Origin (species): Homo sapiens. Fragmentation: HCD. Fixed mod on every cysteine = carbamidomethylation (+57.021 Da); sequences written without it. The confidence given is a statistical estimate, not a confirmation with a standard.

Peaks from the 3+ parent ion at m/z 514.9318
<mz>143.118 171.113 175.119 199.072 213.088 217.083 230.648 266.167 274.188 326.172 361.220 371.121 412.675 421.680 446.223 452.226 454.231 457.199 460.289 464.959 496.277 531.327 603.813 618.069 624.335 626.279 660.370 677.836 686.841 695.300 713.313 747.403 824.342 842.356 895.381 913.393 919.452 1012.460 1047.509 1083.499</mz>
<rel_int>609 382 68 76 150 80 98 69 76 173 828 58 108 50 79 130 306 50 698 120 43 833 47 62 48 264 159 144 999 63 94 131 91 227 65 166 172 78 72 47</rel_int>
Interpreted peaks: y1 = 175.119, y2 = 274.188, y3 = 361.220, y4 = 460.289, y4++ = 230.648, y5 = 531.327, y5++ = 266.167, y6 = 660.370, y7 = 747.403, y9 = 919.452, y10 = 1047.509, y13++ = 686.841, b2 = 171.113, b5 = 496.277, b6 = 624.335, b10 = 1012.460, b11 = 1083.499, y13-H2O++ = 677.836, a2 = 143.118, internal SE-H2O = 199.072, internal PD = 213.088, internal SE = 217.083, internal PDI = 326.172, internal PDIQ = 454.231, internal PDIQGD = 626.279
Interpretation: AVPDIQGDSEAVSVR
Confidence: firm, 99%
PTMs: none | Molecular formula: C64H107N19O25 | Theoretical neutral mass: 1541.7686 Da | Backbone bonds with an ion: 10 of 14 | Protein match: cAMP-dependent protein kinase inhibitor gamma (PKIG, Q9Y2B9) | Protein's organism: Homo sapiens | Precursor neutral mass: 1541.774 Da